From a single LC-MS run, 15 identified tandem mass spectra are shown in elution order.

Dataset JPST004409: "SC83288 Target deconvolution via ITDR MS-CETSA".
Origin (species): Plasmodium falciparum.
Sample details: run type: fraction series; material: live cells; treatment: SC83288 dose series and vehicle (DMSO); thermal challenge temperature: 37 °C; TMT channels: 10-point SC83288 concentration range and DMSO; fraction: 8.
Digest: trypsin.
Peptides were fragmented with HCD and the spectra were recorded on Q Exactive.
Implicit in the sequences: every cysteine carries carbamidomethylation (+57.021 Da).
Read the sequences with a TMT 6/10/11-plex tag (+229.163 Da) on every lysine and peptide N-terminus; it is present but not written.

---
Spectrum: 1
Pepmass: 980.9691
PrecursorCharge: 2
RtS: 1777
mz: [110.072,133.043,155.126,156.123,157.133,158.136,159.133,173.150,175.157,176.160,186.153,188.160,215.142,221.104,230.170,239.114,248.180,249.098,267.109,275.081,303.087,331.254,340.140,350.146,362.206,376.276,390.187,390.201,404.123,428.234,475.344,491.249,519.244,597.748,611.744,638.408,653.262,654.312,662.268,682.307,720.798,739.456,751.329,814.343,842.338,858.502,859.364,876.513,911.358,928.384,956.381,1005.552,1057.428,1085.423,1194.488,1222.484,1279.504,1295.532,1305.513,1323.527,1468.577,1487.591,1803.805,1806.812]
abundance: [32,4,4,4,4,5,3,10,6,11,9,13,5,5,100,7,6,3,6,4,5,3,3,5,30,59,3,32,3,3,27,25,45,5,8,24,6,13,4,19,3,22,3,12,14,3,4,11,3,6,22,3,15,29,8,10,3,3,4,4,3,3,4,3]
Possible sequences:
* CEYCNEHTYVK - high
Elemental formula: C79[13C]8H131N19[15N]2O26S2 | Intensity explained: 83%
Marked peaks:
ion	m/z
immonium H	110.072
immonium C(cam)	133.043
int(HT-H2O)	221.104
cleaved tag	230.170
int(HT)	239.114
int(EH-H2O)	249.098
int(EH)	267.109
int(CN)	275.081
a1	362.206
y1	376.276
b1	390.201
int(CNE)	404.123
y2	475.344
a2	491.249
b2	519.244
b7++	611.744
y3	638.408
b8-H2O++	653.262
a3	654.312
b8++	662.268
b3	682.307
y4	739.456
a4	814.343
b4	842.338
y5-H2O	858.502
y5	876.513
a5	928.384
b5	956.381
y6	1005.552
a6	1057.428
b6	1085.423
a7	1194.488
b7	1222.484
a8	1295.532
b8-H2O	1305.513
b8	1323.527
b9-H2O	1468.577

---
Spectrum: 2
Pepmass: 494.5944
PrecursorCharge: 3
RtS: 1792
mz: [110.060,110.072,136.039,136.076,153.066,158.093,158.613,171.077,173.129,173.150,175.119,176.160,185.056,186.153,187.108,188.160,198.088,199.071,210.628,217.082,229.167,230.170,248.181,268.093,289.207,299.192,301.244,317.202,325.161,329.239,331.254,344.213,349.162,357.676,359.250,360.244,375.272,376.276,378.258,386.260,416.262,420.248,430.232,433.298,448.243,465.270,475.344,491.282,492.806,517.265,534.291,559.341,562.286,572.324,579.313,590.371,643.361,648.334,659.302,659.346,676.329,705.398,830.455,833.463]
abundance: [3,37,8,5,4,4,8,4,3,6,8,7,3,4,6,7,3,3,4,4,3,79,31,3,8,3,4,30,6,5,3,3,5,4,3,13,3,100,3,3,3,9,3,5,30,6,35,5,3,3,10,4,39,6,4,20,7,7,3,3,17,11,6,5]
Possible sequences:
* SMNNTDDVK - high
Elemental formula: C55[13C]8H106N14[15N]2O22S | Intensity explained: 60%
Marked peaks:
ion	m/z
int(TD-H2O)	199.071
int(TD)	217.082
cleaved tag	230.170
a1	289.207
b1	317.202
y1-NH3	359.250
y1	376.276
a2	420.248
b2-H2O	430.232
b2	448.243
y2	475.344
a3	534.291
b3	562.286
y3	590.371
a4	648.334
b4-NH3	659.302
b4	676.329
y4	705.398

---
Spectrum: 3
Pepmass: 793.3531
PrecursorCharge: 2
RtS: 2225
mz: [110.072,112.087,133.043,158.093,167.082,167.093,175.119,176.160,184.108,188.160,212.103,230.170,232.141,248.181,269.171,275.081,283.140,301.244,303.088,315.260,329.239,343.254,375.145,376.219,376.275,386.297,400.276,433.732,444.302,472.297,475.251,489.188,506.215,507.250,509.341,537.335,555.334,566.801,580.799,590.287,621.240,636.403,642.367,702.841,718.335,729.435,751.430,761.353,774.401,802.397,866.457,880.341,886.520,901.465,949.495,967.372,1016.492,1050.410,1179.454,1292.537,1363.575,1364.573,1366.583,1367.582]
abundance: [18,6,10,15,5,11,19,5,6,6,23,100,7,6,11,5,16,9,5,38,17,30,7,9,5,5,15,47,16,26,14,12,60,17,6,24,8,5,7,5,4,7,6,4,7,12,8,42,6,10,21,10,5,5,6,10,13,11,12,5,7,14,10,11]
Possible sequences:
* IEM(+15.99)SCVDNCGR - high
Elemental formula: C58[13C]4H105N18[15N]O23S3 | Intensity explained: 53%
Marked peaks:
ion	m/z
immonium R-NH3	112.087
immonium C(cam)	133.043
y1-NH3	158.093
y1	175.119
cleaved tag	230.170
y2	232.141
a1	315.260
b1	343.254
y3-NH3	375.145
a2	444.302
b2	472.297
y4-NH3	489.188
y4	506.215
b3-CH4SO	555.334
y5	621.240
b4-CH4SO	642.367
p-CH4SO++	761.353
b5-CH4SO	802.397
y7	880.341
b6-CH4SO	901.465
y8	967.372
b7-CH4SO	1016.492
y9-CH4SO	1050.410
y10-CH4SO	1179.454

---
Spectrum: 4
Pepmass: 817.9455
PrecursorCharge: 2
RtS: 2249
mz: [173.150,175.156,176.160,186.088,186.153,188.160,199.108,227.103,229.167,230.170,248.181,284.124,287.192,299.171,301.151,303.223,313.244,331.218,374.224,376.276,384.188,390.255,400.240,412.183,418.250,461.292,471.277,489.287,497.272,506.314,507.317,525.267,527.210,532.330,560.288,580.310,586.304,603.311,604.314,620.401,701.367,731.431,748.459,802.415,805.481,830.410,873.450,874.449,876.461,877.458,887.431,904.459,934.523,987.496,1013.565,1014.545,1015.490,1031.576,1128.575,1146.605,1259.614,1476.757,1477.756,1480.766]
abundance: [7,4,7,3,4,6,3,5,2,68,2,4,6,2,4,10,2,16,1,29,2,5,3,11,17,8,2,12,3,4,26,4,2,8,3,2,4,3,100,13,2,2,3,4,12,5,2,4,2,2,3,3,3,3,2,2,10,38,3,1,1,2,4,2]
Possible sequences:
* TSADPEGQIMK - high
Elemental formula: C64[13C]8H121N15[15N]2O23S | Intensity explained: 83%
Marked peaks:
ion	m/z
int(GQ)	186.088
int(PE-CO)	199.108
int(PE)	227.103
cleaved tag	230.170
int(ADP)	284.124
int(GQI)	299.171
a1	303.223
b1	331.218
y1	376.276
a2	390.255
b2-H2O	400.240
int(PEGQ)	412.183
b2	418.250
a3	461.292
b3-H2O	471.277
b3	489.287
y2	507.317
int(PEGQI)	525.267
b4-H2O	586.304
b4	604.314
y3	620.401
b5	701.367
y4-NH3	731.431
y4	748.459
a6	802.415
y5	805.481
b6	830.410
b7	887.431
y6	934.523
a8	987.496
y7-H2O	1013.565
y7-NH3	1014.545
b8	1015.490
y7	1031.576
b9	1128.575
y8	1146.605
b10	1259.614

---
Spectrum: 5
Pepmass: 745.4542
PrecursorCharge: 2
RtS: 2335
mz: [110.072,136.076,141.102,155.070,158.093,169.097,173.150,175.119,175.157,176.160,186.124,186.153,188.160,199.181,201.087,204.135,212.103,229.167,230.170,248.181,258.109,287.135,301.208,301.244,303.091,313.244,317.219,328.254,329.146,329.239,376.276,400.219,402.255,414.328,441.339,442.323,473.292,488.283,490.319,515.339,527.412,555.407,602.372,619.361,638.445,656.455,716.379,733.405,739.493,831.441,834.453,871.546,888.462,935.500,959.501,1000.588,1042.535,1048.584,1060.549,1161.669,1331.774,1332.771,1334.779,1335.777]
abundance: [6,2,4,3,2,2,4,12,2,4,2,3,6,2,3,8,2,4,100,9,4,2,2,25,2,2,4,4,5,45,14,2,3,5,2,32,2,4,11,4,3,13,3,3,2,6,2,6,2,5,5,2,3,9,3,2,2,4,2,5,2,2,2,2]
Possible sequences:
* VIITTNENK - high
Elemental formula: C60[13C]8H118N14[15N]2O20 | Intensity explained: 68%
Marked peaks:
ion	m/z
cleaved tag	230.170
a1	301.244
b1	329.239
y1	376.276
a2	414.328
b2	442.323
y2-NH3	473.292
y2	490.319
a3	527.412
b3	555.407
y3	619.361
b4-H2O	638.445
b4	656.455
y4-NH3	716.379
y4	733.405
b5-H2O	739.493
y5	834.453
b6	871.546
y6	935.500
b7	1000.588
y7	1048.584
y8	1161.669

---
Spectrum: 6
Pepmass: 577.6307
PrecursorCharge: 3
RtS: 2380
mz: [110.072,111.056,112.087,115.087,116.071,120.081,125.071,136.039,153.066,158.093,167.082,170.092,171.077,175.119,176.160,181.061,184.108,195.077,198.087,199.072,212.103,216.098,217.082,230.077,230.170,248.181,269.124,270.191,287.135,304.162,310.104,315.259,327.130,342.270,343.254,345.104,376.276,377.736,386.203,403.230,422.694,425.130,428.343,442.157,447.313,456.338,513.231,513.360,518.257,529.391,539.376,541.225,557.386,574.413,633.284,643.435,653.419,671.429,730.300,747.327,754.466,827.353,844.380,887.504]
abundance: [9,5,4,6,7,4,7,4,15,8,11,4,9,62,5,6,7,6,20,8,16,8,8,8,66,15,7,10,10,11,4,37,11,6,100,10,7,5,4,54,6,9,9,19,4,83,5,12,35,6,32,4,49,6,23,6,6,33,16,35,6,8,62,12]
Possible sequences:
* ILTNTDPNDDVER - high
Elemental formula: C69[13C]4H120N19[15N]O28 | Intensity explained: 83%
Marked peaks:
ion	m/z
immonium R-NH3	112.087
y1-NH3	158.093
y1	175.119
int(PN-CO)	184.108
int(TN-H2O)	198.087
int(TD-H2O)	199.072
int(PN)	212.103
int(TN)	216.098
int(TD)	217.082
int(ND)	230.077
cleaved tag	230.170
y2-NH3	287.135
y2	304.162
a1	315.259
int(DPN)	327.130
b1	343.254
int(NDD)	345.104
y3-NH3	386.203
y3	403.230
y7++	422.694
a2	428.343
int(DPND)	442.157
b2	456.338
y4	518.257
a3	529.391
b3-H2O	539.376
int(PNDDV)	541.225
b3	557.386
y5	633.284
a4	643.435
b4-H2O	653.419
b4	671.429
y6-NH3	730.300
y6	747.327
b5-H2O	754.466
y7-NH3	827.353
y7	844.380
b6	887.504

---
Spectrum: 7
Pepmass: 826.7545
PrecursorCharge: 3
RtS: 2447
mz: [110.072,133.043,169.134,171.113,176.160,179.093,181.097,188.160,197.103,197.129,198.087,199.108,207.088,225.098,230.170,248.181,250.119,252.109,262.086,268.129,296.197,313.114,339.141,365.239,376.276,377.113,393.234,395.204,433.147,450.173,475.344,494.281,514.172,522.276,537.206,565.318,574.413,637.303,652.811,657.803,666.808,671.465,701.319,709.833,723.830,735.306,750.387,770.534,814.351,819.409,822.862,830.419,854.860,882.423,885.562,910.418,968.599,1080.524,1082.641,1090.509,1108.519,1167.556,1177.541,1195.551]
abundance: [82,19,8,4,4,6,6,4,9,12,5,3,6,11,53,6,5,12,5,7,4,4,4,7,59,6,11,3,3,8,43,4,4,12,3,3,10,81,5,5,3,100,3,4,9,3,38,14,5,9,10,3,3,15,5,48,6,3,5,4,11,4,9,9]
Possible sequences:
* YEDICPTSHNM(+15.99)DVPVVK - high
Elemental formula: C102[13C]8H174N24[15N]2O34S2 | Intensity explained: 88%
Marked peaks:
ion	m/z
immonium H	110.072
immonium C(cam)	133.043
int(VP-CO)	169.134
int(PT-CO)	171.113
int(PT-H2O)	181.097
int(SH-CO)	197.103
int(VP)	197.129
int(PT)	199.108
int(SH-H2O)	207.088
int(SH)	225.098
cleaved tag	230.170
int(HN)	252.109
int(NM(+15.99))	262.086
int(VPV)	296.197
int(SHN)	339.141
a1	365.239
y1	376.276
int(NM(+15.99)D)	377.113
b1	393.234
y2	475.344
a2	494.281
int(HNM(+15.99)D)	514.172
b2	522.276
y3	574.413
b3	637.303
b9-H2O++	657.803
b9++	666.808
y4	671.465
b10++	723.830
b4	750.387
y5	770.534
b12++	854.860
a5	882.423
y6	885.562
b5	910.418
y7-CH4SO	968.599
a7	1080.524
y8-CH4SO	1082.641
b7-H2O	1090.509
b7	1108.519
a8	1167.556
b8-H2O	1177.541
b8	1195.551

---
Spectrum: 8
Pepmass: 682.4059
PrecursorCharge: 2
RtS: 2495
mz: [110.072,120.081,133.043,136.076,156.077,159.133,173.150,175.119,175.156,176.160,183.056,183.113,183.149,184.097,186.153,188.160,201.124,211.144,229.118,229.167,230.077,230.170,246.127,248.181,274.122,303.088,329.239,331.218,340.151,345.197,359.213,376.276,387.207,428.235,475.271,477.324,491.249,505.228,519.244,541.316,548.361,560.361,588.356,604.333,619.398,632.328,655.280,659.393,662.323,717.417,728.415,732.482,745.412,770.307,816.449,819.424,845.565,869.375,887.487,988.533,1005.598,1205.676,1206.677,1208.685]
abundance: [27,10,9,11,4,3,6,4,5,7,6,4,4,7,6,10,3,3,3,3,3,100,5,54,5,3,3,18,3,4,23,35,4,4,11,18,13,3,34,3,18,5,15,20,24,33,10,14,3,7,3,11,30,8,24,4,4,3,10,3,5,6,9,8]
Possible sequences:
* ECLLAATK - high
Elemental formula: C54[13C]8H108N12[15N]2O17S | Intensity explained: 60%
Marked peaks:
ion	m/z
immonium C(cam)	133.043
cleaved tag	230.170
int(CL-CO)	246.127
int(CL)	274.122
a1	331.218
b1	359.213
y1	376.276
int(CLL)	387.207
y2	477.324
a2	491.249
b2	519.244
y3	548.361
a3	604.333
y4	619.398
b3	632.328
a4	717.417
y5	732.482
b4	745.412
b5	816.449
y6	845.565
b6	887.487
b7	988.533
y7	1005.598

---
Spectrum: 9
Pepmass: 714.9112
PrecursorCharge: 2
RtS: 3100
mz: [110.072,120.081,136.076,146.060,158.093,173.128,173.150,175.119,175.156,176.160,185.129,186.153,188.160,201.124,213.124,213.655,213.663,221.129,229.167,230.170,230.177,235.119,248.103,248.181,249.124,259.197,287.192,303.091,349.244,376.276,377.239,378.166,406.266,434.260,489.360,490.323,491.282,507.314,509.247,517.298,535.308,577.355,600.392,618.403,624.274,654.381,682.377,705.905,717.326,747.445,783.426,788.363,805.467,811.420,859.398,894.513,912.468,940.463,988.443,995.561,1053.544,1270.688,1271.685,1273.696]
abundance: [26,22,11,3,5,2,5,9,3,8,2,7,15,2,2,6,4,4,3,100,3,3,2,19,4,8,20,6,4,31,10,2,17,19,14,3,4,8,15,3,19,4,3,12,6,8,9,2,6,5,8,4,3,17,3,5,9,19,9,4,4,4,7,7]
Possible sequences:
* GFTFEELK - high
Elemental formula: C62[13C]8H107N11[15N]2O18 | Intensity explained: 60%
Marked peaks:
ion	m/z
immonium F	120.081
cleaved tag	230.170
a1	259.197
b1	287.192
y1	376.276
int(TFE)	378.166
a2	406.266
b2	434.260
y2	489.360
a3	507.314
b3-H2O	517.298
b3	535.308
y3-H2O	600.392
y3	618.403
a4	654.381
b4	682.377
p-H2O++	705.905
y4	747.445
a5	783.426
b5	811.420
y5	894.513
a6	912.468
b6	940.463
y6	995.561
b7	1053.544

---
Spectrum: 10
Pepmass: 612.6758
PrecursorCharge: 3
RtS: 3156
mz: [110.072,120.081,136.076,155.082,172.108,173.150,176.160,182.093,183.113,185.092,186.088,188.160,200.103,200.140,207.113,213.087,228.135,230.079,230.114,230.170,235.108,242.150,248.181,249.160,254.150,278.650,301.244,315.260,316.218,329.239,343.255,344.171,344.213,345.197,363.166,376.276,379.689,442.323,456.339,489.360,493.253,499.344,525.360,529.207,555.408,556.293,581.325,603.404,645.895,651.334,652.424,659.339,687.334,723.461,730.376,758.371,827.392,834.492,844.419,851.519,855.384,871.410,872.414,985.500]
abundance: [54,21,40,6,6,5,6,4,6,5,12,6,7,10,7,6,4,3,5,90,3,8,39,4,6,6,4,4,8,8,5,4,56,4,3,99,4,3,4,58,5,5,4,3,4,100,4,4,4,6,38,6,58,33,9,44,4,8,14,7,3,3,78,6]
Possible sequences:
* NPDMANIQAYLK - high
Elemental formula: C76[13C]8H136N18[15N]2O23S | Intensity explained: 77%
Marked peaks:
ion	m/z
immonium Y	136.076
int(QA-CO)	172.108
int(PD-CO)	185.092
int(AN)	186.088
int(QA)	200.103
int(NI-CO)	200.140
int(AY-CO)	207.113
int(PD)	213.087
int(NI)	228.135
cleaved tag	230.170
int(AY)	235.108
int(IQ)	242.150
a1	316.218
b1	344.213
int(QAY)	363.166
y1	376.276
y2	489.360
int(PDMAN)	529.207
b3	556.293
y3	652.424
a4	659.339
b4	687.334
y4	723.461
a5	730.376
b5	758.371
y5-NH3	834.492
a6	844.419
y5	851.519
b6-NH3	855.384
b6	872.414
b7	985.500

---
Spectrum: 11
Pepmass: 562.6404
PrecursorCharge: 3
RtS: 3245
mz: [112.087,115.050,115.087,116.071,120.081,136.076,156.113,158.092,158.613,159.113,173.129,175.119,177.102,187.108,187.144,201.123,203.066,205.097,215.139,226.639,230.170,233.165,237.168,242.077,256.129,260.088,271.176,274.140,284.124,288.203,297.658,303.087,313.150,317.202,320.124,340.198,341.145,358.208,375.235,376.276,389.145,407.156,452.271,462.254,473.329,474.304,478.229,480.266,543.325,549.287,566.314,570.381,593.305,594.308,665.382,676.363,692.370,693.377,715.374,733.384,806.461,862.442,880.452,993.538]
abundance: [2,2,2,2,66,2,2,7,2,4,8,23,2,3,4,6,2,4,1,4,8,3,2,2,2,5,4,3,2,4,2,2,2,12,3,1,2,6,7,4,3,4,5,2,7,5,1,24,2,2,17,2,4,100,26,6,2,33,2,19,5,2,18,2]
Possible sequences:
* SYNVLFGDSVSLR - high
Elemental formula: C73[13C]4H121N18[15N]O23 | Intensity explained: 89%
Marked peaks:
ion	m/z
immonium R-NH3	112.087
immonium F	120.081
immonium Y	136.076
y1-NH3	158.092
int(SV-CO)	159.113
int(SL-CO)	173.129
y1	175.119
int(FG-CO)	177.102
int(SV)	187.108
int(SL)	201.123
int(DS)	203.066
int(FG)	205.097
cleaved tag	230.170
int(GDS-H2O)	242.077
int(SVS-H2O)	256.129
int(GDS)	260.088
y2-NH3	271.176
int(SVS)	274.140
y2	288.203
b1	317.202
int(FGD)	320.124
y3-NH3	358.208
y3	375.235
int(FGDS)	407.156
a2	452.271
b2-H2O	462.254
y4	474.304
b2	480.266
y5-H2O	543.325
a3	566.314
b3	594.308
a4	665.382
y6	676.363
b4	693.377
y7-H2O	715.374
y7	733.384
b5	806.461
y8-H2O	862.442
y8	880.452
y9	993.538

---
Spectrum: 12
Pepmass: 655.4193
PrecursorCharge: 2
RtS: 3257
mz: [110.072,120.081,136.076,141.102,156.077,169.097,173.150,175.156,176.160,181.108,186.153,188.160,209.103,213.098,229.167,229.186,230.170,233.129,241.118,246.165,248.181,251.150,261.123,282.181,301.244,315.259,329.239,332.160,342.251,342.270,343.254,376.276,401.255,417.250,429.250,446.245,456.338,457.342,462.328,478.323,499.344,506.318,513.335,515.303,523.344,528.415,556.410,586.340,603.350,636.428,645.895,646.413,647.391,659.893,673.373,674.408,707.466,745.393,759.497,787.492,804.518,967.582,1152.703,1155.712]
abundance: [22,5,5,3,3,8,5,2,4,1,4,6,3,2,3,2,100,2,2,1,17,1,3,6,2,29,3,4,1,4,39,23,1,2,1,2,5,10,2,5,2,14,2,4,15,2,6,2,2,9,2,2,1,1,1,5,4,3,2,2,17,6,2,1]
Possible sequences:
* IYPALFK - high
Elemental formula: C60[13C]8H106N10[15N]2O13 | Intensity explained: 65%
Marked peaks:
ion	m/z
immonium F	120.081
immonium Y	136.076
cleaved tag	230.170
int(PAL)	282.181
a1	315.259
int(YPA)	332.160
b1	343.254
y1	376.276
int(PALF)	429.250
a2	478.323
b2	506.318
y2	523.344
y3	636.428
p-H2O++	646.413
b4	674.408
y4	707.466
a5	759.497
b5	787.492
y5	804.518
y6	967.582

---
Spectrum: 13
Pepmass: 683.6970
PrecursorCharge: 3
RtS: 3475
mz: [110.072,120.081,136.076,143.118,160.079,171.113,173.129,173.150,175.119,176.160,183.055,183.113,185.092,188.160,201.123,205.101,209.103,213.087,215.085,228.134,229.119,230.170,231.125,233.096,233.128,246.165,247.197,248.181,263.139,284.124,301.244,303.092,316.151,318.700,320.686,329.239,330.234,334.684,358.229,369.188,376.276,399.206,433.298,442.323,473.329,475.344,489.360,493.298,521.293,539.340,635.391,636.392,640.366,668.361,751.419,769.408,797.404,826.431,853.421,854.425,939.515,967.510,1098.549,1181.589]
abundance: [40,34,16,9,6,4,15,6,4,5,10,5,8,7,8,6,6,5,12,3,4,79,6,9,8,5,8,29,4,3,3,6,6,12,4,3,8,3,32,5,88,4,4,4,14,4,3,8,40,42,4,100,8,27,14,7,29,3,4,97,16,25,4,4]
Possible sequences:
* QYFEGIMTVDPYK - high
Elemental formula: C90[13C]8H147N17[15N]2O26S | Intensity explained: 78%
Marked peaks:
ion	m/z
immonium F	120.081
immonium Y	136.076
int(GI-CO)	143.118
int(GI)	171.113
int(TV-CO)	173.129
int(TV-H2O)	183.113
int(DP-CO)	185.092
int(TV)	201.123
int(MT-CO)	205.101
int(DP)	213.087
int(MT-H2O)	215.085
cleaved tag	230.170
int(MT)	233.096
int(TVD)	316.151
y3++	318.700
a1	330.234
b1	358.229
y1	376.276
a2	493.298
b2	521.293
y2	539.340
y3	636.392
a3	640.366
b3	668.361
y4	751.419
a4	769.408
b4	797.404
a5	826.431
b5	854.425
a6	939.515
b6	967.510
b7	1098.549
b8-H2O	1181.589

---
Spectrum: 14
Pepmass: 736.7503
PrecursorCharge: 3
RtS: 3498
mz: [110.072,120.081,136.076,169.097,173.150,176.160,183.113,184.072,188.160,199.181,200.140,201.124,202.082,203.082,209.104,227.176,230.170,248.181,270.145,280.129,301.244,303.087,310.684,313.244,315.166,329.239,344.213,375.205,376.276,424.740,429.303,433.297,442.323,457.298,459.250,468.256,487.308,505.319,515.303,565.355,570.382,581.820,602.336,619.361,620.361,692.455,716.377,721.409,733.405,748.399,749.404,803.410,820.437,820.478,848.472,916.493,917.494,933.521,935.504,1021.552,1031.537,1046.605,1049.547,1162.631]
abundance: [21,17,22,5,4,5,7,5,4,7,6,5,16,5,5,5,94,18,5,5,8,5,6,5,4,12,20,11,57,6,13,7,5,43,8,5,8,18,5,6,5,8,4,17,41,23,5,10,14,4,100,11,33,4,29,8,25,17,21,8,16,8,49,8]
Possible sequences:
* NIYEVSNILLSNNEK - high
Elemental formula: C92[13C]8H164N22[15N]2O31 | Intensity explained: 77%
Marked peaks:
ion	m/z
immonium Y	136.076
int(LS-H2O)	183.113
int(SN-H2O)	184.072
int(IL-CO)	199.181
int(LS)	201.124
int(SN)	202.082
int(IL)	227.176
cleaved tag	230.170
int(SNI)	315.166
b1	344.213
y1	376.276
a2	429.303
b2	457.298
y2-H2O	487.308
y2	505.319
y3-NH3	602.336
y3	619.361
b3	620.361
y4-NH3	716.377
y11-H2O++	721.409
y4	733.405
b4	749.404
y5-NH3	803.410
y5	820.437
a5	820.478
b5	848.472
y6-NH3	916.493
b6-H2O	917.494
y6	933.521
b6	935.504
a7	1021.552
b7-H2O	1031.537
y7	1046.605
b7	1049.547
b8	1162.631

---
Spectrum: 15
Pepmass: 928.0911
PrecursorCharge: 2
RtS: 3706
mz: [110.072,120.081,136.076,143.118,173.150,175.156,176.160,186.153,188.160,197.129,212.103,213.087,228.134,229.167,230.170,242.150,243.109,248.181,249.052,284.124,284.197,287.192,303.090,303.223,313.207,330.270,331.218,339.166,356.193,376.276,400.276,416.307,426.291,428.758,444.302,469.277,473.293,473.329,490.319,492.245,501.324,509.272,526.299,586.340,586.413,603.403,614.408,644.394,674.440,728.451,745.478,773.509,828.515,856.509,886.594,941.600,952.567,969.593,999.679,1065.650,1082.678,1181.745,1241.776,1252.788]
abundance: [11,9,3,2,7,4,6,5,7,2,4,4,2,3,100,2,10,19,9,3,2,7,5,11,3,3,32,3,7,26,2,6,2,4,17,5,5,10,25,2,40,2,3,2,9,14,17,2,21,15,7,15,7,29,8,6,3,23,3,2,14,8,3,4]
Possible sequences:
* TLGINQLIVAINK - high
Elemental formula: C79[13C]8H153N19[15N]2O22 | Intensity explained: 78%
Marked peaks:
ion	m/z
int(IN)	228.134
cleaved tag	230.170
int(QL)	242.150
int(NQ)	243.109
int(LGI)	284.197
a1	303.223
b1	331.218
int(INQ)	356.193
y1	376.276
a2	416.307
b2-H2O	426.291
b2	444.302
int(INQL)	469.277
y2-NH3	473.293
a3	473.329
y2	490.319
b3	501.324
a4	586.413
y3	603.403
b4	614.408
y4	674.440
b5	728.451
y5	773.509
a6	828.515
b6	856.509
y6	886.594
a7	941.600
b7-NH3	952.567
b7	969.593
y7	999.679
b8-NH3	1065.650
b8	1082.678
b9	1181.745
y9	1241.776
b10	1252.788